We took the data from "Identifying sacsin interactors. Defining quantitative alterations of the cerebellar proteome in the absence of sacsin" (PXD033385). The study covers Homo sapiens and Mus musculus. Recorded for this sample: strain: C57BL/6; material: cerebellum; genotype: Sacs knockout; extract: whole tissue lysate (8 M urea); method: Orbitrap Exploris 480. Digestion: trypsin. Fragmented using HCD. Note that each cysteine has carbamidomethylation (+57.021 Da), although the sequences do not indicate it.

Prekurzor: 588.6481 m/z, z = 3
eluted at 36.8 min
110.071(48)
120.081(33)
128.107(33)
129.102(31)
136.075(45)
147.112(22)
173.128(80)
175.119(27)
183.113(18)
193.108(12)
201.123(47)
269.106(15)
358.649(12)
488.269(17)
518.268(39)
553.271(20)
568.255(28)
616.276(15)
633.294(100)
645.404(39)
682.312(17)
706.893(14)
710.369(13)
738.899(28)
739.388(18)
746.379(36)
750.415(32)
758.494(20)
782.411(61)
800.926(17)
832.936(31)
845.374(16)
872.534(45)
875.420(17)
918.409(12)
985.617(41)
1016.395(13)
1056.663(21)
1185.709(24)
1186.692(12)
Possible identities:
  VTSGSM[Oxidation]EALNLTQLRK - 99%
Modifications: oxidation on M6 | Theoretical neutral mass: 1762.9247 Da | Species: Mus musculus | Order not fixed by the main ion series: G4-M6, T12-R15
Ions assigned:
| m/z | ion |
|---|---|
| 173.128 | a2 |
| 782.411 | y14^2 |
| 201.123 | b2 |
| 872.534 | y7 |
| 985.617 | y8 |
| 645.404 | y5 |
| 750.415 | y14-CH4SO^2 |
| 129.102 | y1-H2O |
| 832.936 | y15^2 |
| 738.899 | y13^2 |
| 1185.709 | y10 |
| 147.112 | y1 |
| 1056.663 | y9 |
| 758.494 | y6 |
| 183.113 | b2-H2O |
| 706.893 | y13-CH4SO^2 |